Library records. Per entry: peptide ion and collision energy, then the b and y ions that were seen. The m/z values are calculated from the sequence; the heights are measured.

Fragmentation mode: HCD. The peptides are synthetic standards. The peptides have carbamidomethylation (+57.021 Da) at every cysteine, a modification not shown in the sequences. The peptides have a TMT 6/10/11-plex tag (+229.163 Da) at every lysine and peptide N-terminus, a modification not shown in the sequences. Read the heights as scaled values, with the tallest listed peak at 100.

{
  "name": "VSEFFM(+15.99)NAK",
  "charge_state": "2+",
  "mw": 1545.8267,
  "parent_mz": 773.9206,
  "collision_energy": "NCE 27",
  "msms": {"329.24": [100, "b(1)"], "376.28": [50, "y(1)"], "447.31": [25, "y(2)"], "545.31": [50, "b(3)"], "561.36": [25, "y(3)"], "692.38": [50, "b(4)"], "839.45": [25, "b(5)"], "1218.60": [50, "y(8)"]}
}

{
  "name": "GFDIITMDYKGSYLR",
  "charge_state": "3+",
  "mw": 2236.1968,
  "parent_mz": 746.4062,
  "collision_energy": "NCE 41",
  "msms": {"175.12": [44, "y(1)"], "287.19": [14, "b(1)"], "288.20": [5, "y(2)"], "434.26": [9, "b(2)"], "476.79": [3, "y(6)++"], "538.30": [3, "y(4)"], "549.29": [100, "b(3)"], "558.32": [42, "y(7)++"], "595.32": [10, "y(5)"], "615.84": [2, "y(8)++"], "662.37": [38, "b(4)"], "681.36": [2, "y(9)++"], "731.88": [4, "y(10)++"], "775.46": [15, "b(5)"], "788.42": [3, "y(11)++"], "821.95": [2, "b(10)++"], "844.97": [5, "y(12)++"], "850.46": [2, "b(11)++"], "876.50": [5, "b(6)"], "893.98": [2, "b(12)++"], "952.58": [2, "y(6)"], "975.51": [1, "b(13)++"], "976.01": [1, "y(14)++"], "1007.54": [1, "b(7)"], "1032.05": [4, "b(14)++"], "1115.64": [6, "y(7)"], "1122.57": [10, "b(8)"], "1230.67": [3, "y(8)"], "1361.71": [2, "y(9)"], "1462.76": [3, "y(10)"]}
}

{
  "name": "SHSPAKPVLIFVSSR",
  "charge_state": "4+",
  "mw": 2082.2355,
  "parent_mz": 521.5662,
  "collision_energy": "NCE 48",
  "msms": {"175.12": [100, "y(1)"], "227.63": [51, "b(2)++"], "262.15": [23, "y(2)"], "271.15": [37, "b(3)++"], "317.20": [56, "b(1)"], "319.68": [14, "b(4)++"], "349.18": [45, "y(3)"], "355.20": [12, "b(5)++"], "356.22": [32, "b(6)+++"], "388.57": [9, "b(7)+++"], "421.59": [5, "b(8)+++"], "448.25": [57, "y(4)"], "454.26": [74, "b(2)"], "533.82": [91, "b(6)++"], "541.29": [65, "b(3)"], "582.35": [7, "b(7)++"], "595.32": [83, "y(5)"], "631.88": [22, "b(8)++"], "688.43": [8, "b(9)++"], "708.40": [38, "y(6)"], "821.49": [18, "y(7)"], "920.56": [5, "y(8)"], "1017.61": [9, "y(9)"]}
}

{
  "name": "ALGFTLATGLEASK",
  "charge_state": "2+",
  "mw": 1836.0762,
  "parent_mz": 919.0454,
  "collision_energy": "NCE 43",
  "msms": {"301.21": [100, "b(1)"], "376.28": [34, "y(1)"], "414.29": [46, "b(2)"], "463.31": [31, "y(2)"], "471.31": [63, "b(3)"], "534.34": [31, "y(3)"], "618.38": [43, "b(4)"], "663.39": [19, "y(4)"], "719.43": [48, "b(5)"], "776.47": [6, "y(5)"], "832.51": [26, "b(6)"], "833.49": [22, "y(6)"], "903.55": [20, "b(7)"], "934.54": [14, "y(7)"], "1004.60": [7, "b(8)"], "1005.58": [13, "y(8)"], "1061.62": [7, "b(9)"], "1118.66": [5, "y(9)"], "1174.70": [4, "b(10)"], "1219.71": [3, "y(10)"], "1303.75": [2, "b(11)"], "1423.80": [3, "y(12)"]}
}

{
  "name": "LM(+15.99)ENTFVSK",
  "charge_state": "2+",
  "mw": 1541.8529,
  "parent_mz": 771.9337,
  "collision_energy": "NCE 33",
  "msms": {"343.25": [88, "b(1)"], "376.28": [80, "y(1)"], "463.31": [100, "y(2)"], "490.29": [14, "b(2)"], "562.38": [47, "y(3)"], "619.33": [14, "b(3)"], "709.44": [46, "y(4)"], "733.38": [18, "b(4)"], "810.49": [24, "y(5)"], "834.42": [12, "b(5)"], "924.54": [33, "y(6)"], "981.49": [14, "b(6)"], "1053.58": [26, "y(7)"], "1080.56": [14, "b(7)"], "1167.59": [8, "b(8)"], "1200.61": [11, "y(8)"]}
}

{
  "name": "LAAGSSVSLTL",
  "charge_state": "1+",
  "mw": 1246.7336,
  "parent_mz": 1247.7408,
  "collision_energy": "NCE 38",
  "msms": {"233.15": [4, "y(2)"], "343.25": [100, "b(1)"], "414.29": [70, "b(2)"], "485.33": [41, "b(3)"], "542.35": [33, "b(4)"], "629.38": [40, "b(5)"], "716.41": [59, "b(6)"], "815.48": [25, "b(7)"], "902.51": [39, "b(8)"], "1015.60": [5, "b(9)"], "1116.65": [6, "b(10)"]}
}

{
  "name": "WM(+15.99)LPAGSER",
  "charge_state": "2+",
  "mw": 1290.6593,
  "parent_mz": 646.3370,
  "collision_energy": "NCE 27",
  "msms": {"175.12": [100, "y(1)"], "304.16": [4, "y(2)"], "416.25": [49, "b(1)"], "448.22": [6, "y(4)"], "563.28": [20, "b(2)"], "616.30": [56, "y(6)"], "676.37": [54, "b(3)"], "729.39": [19, "y(7)"], "844.46": [10, "b(5)"], "876.42": [17, "y(8)"], "901.48": [9, "b(6)"], "988.51": [9, "b(7)"], "1117.55": [27, "b(8)"]}
}

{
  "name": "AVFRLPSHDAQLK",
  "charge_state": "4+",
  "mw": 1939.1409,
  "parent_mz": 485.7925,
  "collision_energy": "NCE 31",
  "msms": {"245.18": [3, "y(2)++"], "301.21": [2, "b(1)"], "309.21": [1, "y(3)++"], "352.23": [5, "b(4)++"], "376.28": [66, "y(1)"], "379.90": [11, "b(8)+++"], "400.28": [3, "b(2)"], "408.77": [2, "b(5)++"], "418.24": [100, "b(9)+++"], "441.92": [35, "b(10)+++"], "457.29": [1, "b(6)++"], "470.77": [1, "y(6)++"], "484.60": [23, "b(11)+++"], "489.36": [60, "y(2)"], "500.81": [27, "b(7)++"], "522.30": [1, "b(12)+++"], "547.34": [2, "b(3)"], "562.82": [1, "y(8)++"], "569.34": [19, "b(8)++"], "617.42": [23, "y(3)"], "619.36": [1, "y(9)++"], "626.85": [40, "b(9)++"], "662.37": [35, "b(10)++"], "688.46": [10, "y(4)"], "726.40": [22, "b(11)++"], "803.48": [4, "y(5)"]}
}

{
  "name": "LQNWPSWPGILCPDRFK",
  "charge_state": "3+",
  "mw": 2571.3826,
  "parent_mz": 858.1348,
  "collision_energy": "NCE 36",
  "msms": {"340.23": [62, "y(3)++"], "343.25": [77, "b(1)"], "376.28": [38, "y(1)"], "446.27": [15, "y(5)++"], "471.31": [54, "b(2)"], "523.34": [15, "y(2)"], "582.82": [8, "y(7)++"], "585.36": [100, "b(3)"], "679.45": [31, "y(3)"], "716.40": [77, "y(10)++"], "771.44": [100, "b(4)"], "809.44": [23, "y(11)++"], "891.52": [23, "y(5)"], "901.48": [100, "y(13)++"], "955.52": [54, "b(6)"], "994.52": [15, "y(14)++"], "1051.56": [31, "y(6)"], "1115.58": [8, "y(16)++"], "1141.60": [31, "b(7)"], "1164.64": [23, "y(7)"], "1334.75": [15, "y(9)"], "1431.80": [69, "y(10)"], "1801.96": [15, "y(13)"]}
}

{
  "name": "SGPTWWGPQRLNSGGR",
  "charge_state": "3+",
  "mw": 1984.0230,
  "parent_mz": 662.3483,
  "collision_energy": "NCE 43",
  "msms": {"175.12": [67, "y(1)"], "232.14": [9, "y(2)"], "289.16": [13, "y(3)"], "317.20": [38, "b(1)"], "374.22": [60, "b(2)"], "376.19": [23, "y(4)"], "471.28": [6, "b(3)"], "490.24": [28, "y(5)"], "492.77": [6, "y(9)++"], "521.28": [12, "y(10)++"], "572.32": [100, "b(4)"], "603.32": [33, "y(6)"], "614.32": [11, "y(11)++"], "707.36": [6, "y(12)++"], "758.40": [41, "b(5)"], "759.42": [11, "y(7)"], "805.43": [4, "b(12)++"], "806.41": [13, "y(14)++"], "834.92": [11, "y(15)++"], "905.96": [5, "b(15)++"], "944.48": [7, "b(6)"], "1001.50": [6, "b(7)"]}
}

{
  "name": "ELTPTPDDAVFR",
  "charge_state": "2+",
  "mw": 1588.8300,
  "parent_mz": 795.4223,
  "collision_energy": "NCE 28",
  "msms": {"175.12": [25, "y(1)"], "322.19": [6, "y(2)"], "359.21": [53, "b(1)"], "421.26": [4, "y(3)"], "472.30": [46, "b(2)"], "492.29": [100, "y(4)"], "573.34": [99, "b(3)"], "607.32": [73, "y(5)"], "771.45": [26, "b(5)"], "819.40": [13, "y(7)"], "983.52": [41, "b(7)"], "1017.50": [71, "y(9)"], "1098.55": [48, "b(8)"], "1118.55": [26, "y(10)"], "1169.59": [12, "b(9)"], "1231.63": [26, "y(11)"], "1268.66": [10, "b(10)"], "1415.73": [9, "b(11)"]}
}